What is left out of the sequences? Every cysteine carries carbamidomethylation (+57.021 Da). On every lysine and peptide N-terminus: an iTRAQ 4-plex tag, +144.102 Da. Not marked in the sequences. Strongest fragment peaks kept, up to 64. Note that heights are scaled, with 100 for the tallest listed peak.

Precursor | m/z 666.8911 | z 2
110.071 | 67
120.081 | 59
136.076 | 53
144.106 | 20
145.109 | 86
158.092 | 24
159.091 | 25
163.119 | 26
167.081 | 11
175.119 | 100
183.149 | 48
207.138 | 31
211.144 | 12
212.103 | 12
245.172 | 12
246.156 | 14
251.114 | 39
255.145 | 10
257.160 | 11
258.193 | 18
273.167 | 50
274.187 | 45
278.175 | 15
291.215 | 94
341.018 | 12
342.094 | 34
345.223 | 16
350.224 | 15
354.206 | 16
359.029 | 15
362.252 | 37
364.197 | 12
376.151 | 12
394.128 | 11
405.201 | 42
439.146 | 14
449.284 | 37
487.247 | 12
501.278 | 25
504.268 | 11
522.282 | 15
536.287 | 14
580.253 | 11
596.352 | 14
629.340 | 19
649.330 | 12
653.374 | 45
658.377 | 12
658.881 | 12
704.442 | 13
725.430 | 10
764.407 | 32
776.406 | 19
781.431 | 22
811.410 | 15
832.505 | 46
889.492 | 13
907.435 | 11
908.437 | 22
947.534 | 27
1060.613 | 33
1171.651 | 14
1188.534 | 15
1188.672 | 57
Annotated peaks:
y1 +R 175.119
y2 +A 246.156
y3 +V 345.223
y6 +FLV 704.442
y7 +Q 832.505
y8 +D 947.534
y9 +I 1060.613
b1 +Q 273.167
b3 +ID 501.278
b4 +Q 629.340
b5 +F 776.406
b6 +L 889.492
y1-NH3 158.092
a1 245.172
p-NH3^2 658.377
imm F 120.081
cleaved tag 145.109
p-NH3^2 13C 658.881
Best candidate: QIDQFLVVAR
Probability correct: 99%
Also possible: none close
Modified residues: only the fixed ones
Monoisotopic mass: 1331.7683 Da
Share of listed intensity explained: 34%
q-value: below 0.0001
Neutral mass: 1331.768 Da

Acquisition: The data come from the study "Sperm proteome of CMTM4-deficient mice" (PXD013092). Biological source: Mus musculus. Experimental condition: material: sperm; itraq mix: Cmtm4 knockout and wild type. Digest: trypsin. Acquisition instrument: Q Exactive.